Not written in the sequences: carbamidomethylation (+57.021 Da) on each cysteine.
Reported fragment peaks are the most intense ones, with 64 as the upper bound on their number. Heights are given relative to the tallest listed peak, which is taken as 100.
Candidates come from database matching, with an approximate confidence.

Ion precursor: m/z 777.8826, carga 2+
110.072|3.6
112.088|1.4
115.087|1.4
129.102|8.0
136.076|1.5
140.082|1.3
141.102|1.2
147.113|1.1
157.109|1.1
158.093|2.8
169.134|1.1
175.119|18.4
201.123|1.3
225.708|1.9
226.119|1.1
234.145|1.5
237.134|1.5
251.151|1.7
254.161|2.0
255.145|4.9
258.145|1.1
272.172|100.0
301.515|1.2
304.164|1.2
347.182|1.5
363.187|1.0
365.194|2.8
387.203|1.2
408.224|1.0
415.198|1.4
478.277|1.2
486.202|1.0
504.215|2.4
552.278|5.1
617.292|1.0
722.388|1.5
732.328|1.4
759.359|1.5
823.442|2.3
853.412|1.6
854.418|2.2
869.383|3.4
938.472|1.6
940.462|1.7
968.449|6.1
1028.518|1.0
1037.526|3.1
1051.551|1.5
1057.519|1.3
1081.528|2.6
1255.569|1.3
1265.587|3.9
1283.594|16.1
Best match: MDKELDHVLSDPR
Posterior probability: 0.99
Modified residues: none
Theoretical neutral mass: 1553.7508 Da
Error: -0.1 ppm
Matched intensity: 78%
Species: Streptomyces peucetius
Neutral mass: 1553.751 Da
Residues the ladder does not order: M1-E4
Peak identities:
- y2, 272.172
- y1, 175.119
- b11, 1283.594
- b8, 968.449
- y2-17, 255.145
- b11-18, 1265.587
- immonium H, 110.072
- b7, 869.383
- y1-17, 158.093
- b9, 1081.528
- b4, 504.215
- y7, 823.442
- y2-18, 254.161
- a8, 940.462
- y8, 938.472
- internal HV, 237.134
- y9, 1051.551
- b6, 732.328
- immonium R-17, 112.088
- internal LS, 201.123
- y3, 387.203
- internal KE, 258.145
- y1-18, 157.109
- b4-18, 486.202
- b5, 617.292

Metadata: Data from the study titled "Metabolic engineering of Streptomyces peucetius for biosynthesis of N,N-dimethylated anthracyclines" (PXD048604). Sample from Streptomyces peucetius subsp. caesius. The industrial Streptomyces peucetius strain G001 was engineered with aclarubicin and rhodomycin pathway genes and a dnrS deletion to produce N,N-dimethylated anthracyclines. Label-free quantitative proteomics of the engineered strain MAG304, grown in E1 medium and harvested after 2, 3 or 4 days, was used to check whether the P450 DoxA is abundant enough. Proteolysis was carried out with trypsin. Fragmentation was carried out by HCD, with Q Exactive HF as the instrument.